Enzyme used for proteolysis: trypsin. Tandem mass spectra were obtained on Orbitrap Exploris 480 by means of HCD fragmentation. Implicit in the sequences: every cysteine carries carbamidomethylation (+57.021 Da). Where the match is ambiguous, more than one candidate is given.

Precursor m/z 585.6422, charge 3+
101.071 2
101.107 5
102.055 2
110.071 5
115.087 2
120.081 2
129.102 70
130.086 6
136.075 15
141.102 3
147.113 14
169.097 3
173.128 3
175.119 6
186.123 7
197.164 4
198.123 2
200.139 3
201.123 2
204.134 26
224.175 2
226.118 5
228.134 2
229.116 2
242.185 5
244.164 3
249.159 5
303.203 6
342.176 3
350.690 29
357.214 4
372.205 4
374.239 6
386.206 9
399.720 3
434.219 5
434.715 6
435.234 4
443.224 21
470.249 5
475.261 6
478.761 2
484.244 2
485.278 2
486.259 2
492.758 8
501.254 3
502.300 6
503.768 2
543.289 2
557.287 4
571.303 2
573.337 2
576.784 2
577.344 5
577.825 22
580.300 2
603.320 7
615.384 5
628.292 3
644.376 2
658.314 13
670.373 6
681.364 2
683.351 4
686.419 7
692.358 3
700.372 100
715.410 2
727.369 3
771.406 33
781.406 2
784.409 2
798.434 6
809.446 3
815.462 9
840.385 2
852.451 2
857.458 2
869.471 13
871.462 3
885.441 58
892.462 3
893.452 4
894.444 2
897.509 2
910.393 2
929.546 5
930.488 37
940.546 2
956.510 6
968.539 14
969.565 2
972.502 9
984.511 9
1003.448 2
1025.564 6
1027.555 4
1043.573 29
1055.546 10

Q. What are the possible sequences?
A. TGRVEDLNVAPQQTAR
Assignment confidence: secure
Competing matches: nothing close

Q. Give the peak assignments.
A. 700.37 y6, 885.44 b8, 350.69 y6²⁺, 443.22 b8²⁺, 658.31 b6, 1055.55 b10, 984.51 b9, 386.21 b7²⁺, 492.76 b9²⁺, 603.32 y5, 434.72 b8-NH3²⁺, 475.26 y4, 175.12 y1, 956.51 a9, 434.22 b8-H2O²⁺, 1027.56 a10, 683.35 y6-NH3, 342.18 y6-NH3²⁺, 101.07 imm(Q), 484.24 b9-NH3²⁺, 543.29 b5, 102.06 imm(E)
Likely co-fragmented peptide: KLDEAIQAVGK, charge 2, m/z 586.34; its peaks: 147.11 y1, 204.13 y2, 242.19 b2, 303.20 y3, 357.21 b3, 374.24 y4, 502.30 y5, 615.38 y6, 670.37 b6, 686.42 y7, 798.43 b7, 815.46 y8, 869.47 b8, 930.49 y9, 968.54 b9, 1025.56 b10, 1043.57 y10